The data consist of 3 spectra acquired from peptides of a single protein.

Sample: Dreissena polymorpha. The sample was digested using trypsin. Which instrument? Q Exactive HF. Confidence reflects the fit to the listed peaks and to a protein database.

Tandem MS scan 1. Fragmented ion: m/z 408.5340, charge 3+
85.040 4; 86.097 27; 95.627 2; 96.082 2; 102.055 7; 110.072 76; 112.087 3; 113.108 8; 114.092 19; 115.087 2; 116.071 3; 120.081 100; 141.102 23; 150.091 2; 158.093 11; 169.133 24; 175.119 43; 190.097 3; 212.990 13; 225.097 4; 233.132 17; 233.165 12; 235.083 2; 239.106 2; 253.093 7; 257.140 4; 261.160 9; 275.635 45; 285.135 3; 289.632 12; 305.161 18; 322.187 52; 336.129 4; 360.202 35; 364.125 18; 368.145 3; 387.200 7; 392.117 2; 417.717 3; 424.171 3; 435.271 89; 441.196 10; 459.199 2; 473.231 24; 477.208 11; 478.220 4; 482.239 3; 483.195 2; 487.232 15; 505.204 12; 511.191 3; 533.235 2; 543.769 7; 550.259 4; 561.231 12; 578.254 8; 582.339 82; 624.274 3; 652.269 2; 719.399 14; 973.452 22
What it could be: {"M[+15.9949]IEDHFLFR": "firm"}
Fragment matches: imm. L/I = 86.097 | imm. E = 102.055 | imm. H = 110.072 | imm. R-NH3 = 112.087 | imm. F = 120.081 | y1-NH3 = 158.093 | y1 = 175.119 | int. DH-CO = 225.097 | a2 = 233.132 | int. FL-CO = 233.165 | int. DH = 253.093 | int. HF-CO = 257.140 | int. FL = 261.160 | int. HF = 285.135 | y2-NH3 = 305.161 | y2 = 322.187 | y5++ = 360.202 | p-CH4SO+++ = 387.200 | y6++ = 417.717 | y3 = 435.271 | b4-CH4SO = 441.196 | y7-H2O++ = 473.231 | y7++ = 482.239 | b5-CH4SO = 578.254 | y4 = 582.339 | y5 = 719.399

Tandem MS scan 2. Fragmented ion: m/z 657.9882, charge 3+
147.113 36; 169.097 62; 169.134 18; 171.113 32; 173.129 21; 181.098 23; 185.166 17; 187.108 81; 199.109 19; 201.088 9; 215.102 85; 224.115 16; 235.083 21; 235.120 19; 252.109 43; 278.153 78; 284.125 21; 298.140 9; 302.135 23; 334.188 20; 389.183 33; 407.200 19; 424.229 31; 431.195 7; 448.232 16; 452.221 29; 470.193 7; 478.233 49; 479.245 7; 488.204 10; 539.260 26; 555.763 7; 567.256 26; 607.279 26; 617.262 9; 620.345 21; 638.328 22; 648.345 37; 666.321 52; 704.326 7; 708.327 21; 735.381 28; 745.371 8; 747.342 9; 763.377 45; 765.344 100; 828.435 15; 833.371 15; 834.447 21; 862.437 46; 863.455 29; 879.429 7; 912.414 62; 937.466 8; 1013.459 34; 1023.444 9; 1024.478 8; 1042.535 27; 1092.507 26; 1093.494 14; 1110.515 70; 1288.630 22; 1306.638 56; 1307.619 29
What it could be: {"VDSINHPVPTFGTEAEMK": "firm"}
Fragment matches: y1 = 147.113 | int. PT-CO = 171.113 | int. PT-H2O = 181.098 | a2 = 187.108 | int. PT = 199.109 | int. EA = 201.088 | b2 = 215.102 | int. NH-CO = 224.115 | int. HP = 235.120 | int. NH = 252.109 | y2 = 278.153 | b3-H2O = 284.125 | b3 = 302.135 | int. HPV = 334.188 | y3-H2O = 389.183 | y3 = 407.200 | int. NHPV = 448.232 | y4 = 478.233 | y10++ = 555.763 | y5 = 607.279 | a6 = 638.328 | b6 = 666.321 | y6 = 708.327 | a7 = 735.381 | b7-H2O = 745.371 | y7-H2O = 747.342 | b7 = 763.377 | y7 = 765.344 | a8 = 834.447 | b8 = 862.437 | y16++ = 879.429 | y8 = 912.414 | y9 = 1013.459 | b10-H2O = 1042.535 | y10-H2O = 1092.507 | y10-NH3 = 1093.494 | y10 = 1110.515 | y12-H2O = 1288.630 | y12 = 1306.638

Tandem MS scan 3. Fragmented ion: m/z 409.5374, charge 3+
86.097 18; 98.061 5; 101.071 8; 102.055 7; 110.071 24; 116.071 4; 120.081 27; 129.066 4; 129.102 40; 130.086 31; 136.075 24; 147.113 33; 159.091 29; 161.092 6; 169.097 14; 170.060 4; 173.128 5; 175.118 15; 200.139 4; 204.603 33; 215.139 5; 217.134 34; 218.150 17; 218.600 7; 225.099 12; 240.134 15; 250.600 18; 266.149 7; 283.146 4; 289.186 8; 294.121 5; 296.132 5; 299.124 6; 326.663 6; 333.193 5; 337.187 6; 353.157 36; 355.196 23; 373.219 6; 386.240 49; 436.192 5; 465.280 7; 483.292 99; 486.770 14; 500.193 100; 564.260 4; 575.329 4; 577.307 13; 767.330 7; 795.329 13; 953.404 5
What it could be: {"SHAGM[+15.9949]PFPPAAK": "firm"}
Fragment matches: int. AG-CO = 101.071 | imm. H = 110.071 | imm. F = 120.081 | int. AG = 129.066 | y1-H2O = 129.102 | y1-NH3 = 130.086 | y1 = 147.113 | int. PA = 169.097 | y2-H2O = 200.139 | y2 = 218.150 | b2 = 225.099 | int. PAA = 240.134 | b5++ = 250.600 | int. PPA = 266.149 | y3 = 289.186 | b3 = 296.132 | b6++ = 299.124 | int. PPAA = 337.187 | b4 = 353.157 | y4 = 386.240 | b5-CH4SO = 436.192 | y5 = 483.292 | b5 = 500.193

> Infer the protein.
Arginine kinase (DPMN_045310, A0A9D4I1A3).

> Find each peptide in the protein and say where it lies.
SHAGMPFPPAAK (183-194), MIEDHFLFR (234-242), VDSINHPVPTFGTEAEMK (497-514).

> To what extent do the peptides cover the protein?
The sequence coverage is 39 of 765 residues, equal to 5%.